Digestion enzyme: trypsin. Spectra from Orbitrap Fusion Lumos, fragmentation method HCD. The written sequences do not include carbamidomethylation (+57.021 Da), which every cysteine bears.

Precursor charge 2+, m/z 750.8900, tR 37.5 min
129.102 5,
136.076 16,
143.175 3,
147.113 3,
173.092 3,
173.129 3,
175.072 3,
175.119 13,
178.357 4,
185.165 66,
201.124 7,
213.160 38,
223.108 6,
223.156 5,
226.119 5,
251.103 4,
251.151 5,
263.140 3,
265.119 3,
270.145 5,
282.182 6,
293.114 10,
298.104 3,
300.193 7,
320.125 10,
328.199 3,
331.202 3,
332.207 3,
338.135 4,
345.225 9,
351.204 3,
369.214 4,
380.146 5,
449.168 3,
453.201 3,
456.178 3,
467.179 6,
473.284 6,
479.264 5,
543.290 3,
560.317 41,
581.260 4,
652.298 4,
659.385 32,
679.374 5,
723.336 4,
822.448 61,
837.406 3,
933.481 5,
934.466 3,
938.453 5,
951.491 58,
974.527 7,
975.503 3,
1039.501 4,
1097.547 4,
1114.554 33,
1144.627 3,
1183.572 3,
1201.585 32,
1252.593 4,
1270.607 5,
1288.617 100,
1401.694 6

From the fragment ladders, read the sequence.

Converting the precursor at m/z 750.8900 (2+) to neutral mass gives 1499.765 Da.

y series, read from the C-terminus, beginning at water plus a proton (19.018):
y1 175.119: +156.101 = R
y3 345.225: +170.106 = tentatively A + V, or G + L/I, order unknown
y4 473.284: +128.059 = Q
y5 560.317: +87.033 = S
y6 659.385: +99.068 = V
y7 822.448: +163.063 = Y
y8 951.491: +129.043 = E
y9 1114.554: +163.063 = Y
y10 1201.585: +87.031 = S
y11 1288.617: +87.032 = S
y12 1401.694: +113.077 = L/I
How far from the last y ion to MH+? 99.08 = V

Take a proton (1.007) as the start and read the b series from the N-terminus:
b2 213.160: +212.153 = tentatively L/I + V, order unknown
b3 300.193: +87.033 = S

So far the sequence reads VLSSYEYVSQ<gap 170.106>R, with masses in place of the unread parts. Read L as L or I.

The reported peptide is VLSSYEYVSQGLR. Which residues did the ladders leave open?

GL weighs 170.106, for the gap of 170.106.
Peptide mass: 1499.762 Da (calculated).

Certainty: 0.99
Marked peaks: {"136.076": "Y immonium", "173.129": "internal LS-CO", "175.072": "internal SS", "175.119": "y1", "185.165": "a2", "201.124": "internal LS", "213.160": "b2", "223.108": "internal SY-CO", "251.103": "internal SY", "263.140": "internal YV", "265.119": "internal YE-CO", "282.182": "b3-H2O", "293.114": "internal YE", "300.193": "b3", "320.125": "internal SSY-H2O", "328.199": "y3-NH3", "338.135": "internal SSY", "345.225": "y3", "369.214": "b4-H2O", "380.146": "internal SYE", "456.178": "internal YEY", "467.179": "internal SSYE", "473.284": "y4", "543.290": "y5-NH3", "560.317": "y5", "659.385": "y6", "822.448": "y7", "933.481": "y8-H2O", "934.466": "y8-NH3", "951.491": "y8", "1114.554": "y9", "1183.572": "y10-H2O", "1201.585": "y10", "1270.607": "y11-H2O", "1288.617": "y11", "1401.694": "y12"}